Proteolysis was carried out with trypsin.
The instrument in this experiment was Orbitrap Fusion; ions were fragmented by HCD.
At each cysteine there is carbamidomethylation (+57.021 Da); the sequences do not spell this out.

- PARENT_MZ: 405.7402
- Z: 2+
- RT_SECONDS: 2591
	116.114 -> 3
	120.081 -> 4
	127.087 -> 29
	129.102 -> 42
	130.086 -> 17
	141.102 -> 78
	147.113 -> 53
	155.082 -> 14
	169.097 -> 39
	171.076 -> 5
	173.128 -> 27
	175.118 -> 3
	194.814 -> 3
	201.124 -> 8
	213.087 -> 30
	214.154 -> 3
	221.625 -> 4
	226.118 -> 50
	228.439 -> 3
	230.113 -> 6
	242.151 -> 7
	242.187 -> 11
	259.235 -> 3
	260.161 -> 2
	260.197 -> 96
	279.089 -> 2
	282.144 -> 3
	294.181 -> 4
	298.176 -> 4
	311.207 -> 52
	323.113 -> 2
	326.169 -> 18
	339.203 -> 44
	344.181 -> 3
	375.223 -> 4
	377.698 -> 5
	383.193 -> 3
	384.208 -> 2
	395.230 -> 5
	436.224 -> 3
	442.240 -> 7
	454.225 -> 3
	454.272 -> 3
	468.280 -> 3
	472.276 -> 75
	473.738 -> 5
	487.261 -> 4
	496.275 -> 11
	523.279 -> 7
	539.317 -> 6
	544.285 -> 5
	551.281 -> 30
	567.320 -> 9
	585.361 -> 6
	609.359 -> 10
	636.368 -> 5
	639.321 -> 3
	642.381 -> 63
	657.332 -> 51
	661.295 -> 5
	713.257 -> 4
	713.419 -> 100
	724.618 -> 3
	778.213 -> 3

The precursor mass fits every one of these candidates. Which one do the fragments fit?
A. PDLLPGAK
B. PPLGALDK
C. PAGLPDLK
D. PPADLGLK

Answer: C (PAGLPDLK). The b and y ion matches total 4 for A, 3 for B, 11 for C and 4 for D.

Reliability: firm, 99%
Fragment matches:
147.11: y1
260.20: y2
375.22: y3
472.28: y4
585.36: y5
642.38: y6
713.42: y7
169.10: b2
226.12: b3
339.20: b4
551.28: b6
129.10: y1-H2O
130.09: y1-NH3
242.19: y2-H2O
141.10: a2
311.21: a4
213.09: int. PD
242.15: int. AGL
326.17: int. LPD
383.19: int. GLPD